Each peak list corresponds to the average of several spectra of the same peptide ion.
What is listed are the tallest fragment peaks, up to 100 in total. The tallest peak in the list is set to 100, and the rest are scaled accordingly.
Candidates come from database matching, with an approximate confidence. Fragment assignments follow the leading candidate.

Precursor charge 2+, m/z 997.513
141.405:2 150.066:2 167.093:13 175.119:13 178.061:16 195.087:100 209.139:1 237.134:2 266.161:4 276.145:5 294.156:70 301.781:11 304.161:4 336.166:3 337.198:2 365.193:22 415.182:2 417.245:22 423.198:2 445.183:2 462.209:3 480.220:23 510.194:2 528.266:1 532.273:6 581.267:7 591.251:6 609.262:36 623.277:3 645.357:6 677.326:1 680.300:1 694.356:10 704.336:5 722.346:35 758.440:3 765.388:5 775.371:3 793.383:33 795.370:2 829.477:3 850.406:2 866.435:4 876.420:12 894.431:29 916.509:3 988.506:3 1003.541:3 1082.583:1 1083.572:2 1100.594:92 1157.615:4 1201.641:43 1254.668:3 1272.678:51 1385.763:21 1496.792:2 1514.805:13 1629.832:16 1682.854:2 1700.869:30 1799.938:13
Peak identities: y1 (175.119), y2 (304.161), y3 (417.245), y4 (532.273), y5 (645.357), y6 (758.440), y7 (829.477), y8 (916.509), y9 (1003.541), y10 (1100.594), y11 (1201.641), y12 (1272.678), y13 (1385.763), y14 (1514.805), y15 (1629.832), y16 (1700.869), y17 (1799.938), b2 (195.087), b3 (294.156), b4 (365.193), b5 (480.220), b6 (609.262), b7 (722.346), b8 (793.383), b9 (894.431), y10-H2O (1082.583), y10-NH3 (1083.572), y12-H2O (1254.668), y14-H2O (1496.792), y16-H2O (1682.854), b3-H2O (276.145), b5-H2O (462.209), b6-H2O (591.251), b7-H2O (704.336), b8-H2O (775.371), b9-H2O (876.420), a2 (167.093), a3 (266.161), a4 (337.198), a6 (581.267), a7 (694.356), a8 (765.388), a9 (866.435), p-H2O²⁺ (988.506), internal-HV-CO (209.139), internal-HV (237.134), internal-VADE (415.182), internal-HVAD (423.198)
Leading candidate: GHVADELATPSSAILDIER
Match confidence: 99%
Modifications: none | Chemical formula: C85H140N24O31 | Monoisotopic mass: 1993.0116 Da | Intensity explained: 94% | Cleavages seen: 17 of 18 | Residues whose order the peaks leave open: G1-H2

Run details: The biological source of the sample is Escherichia coli. Fragmentation = HCD.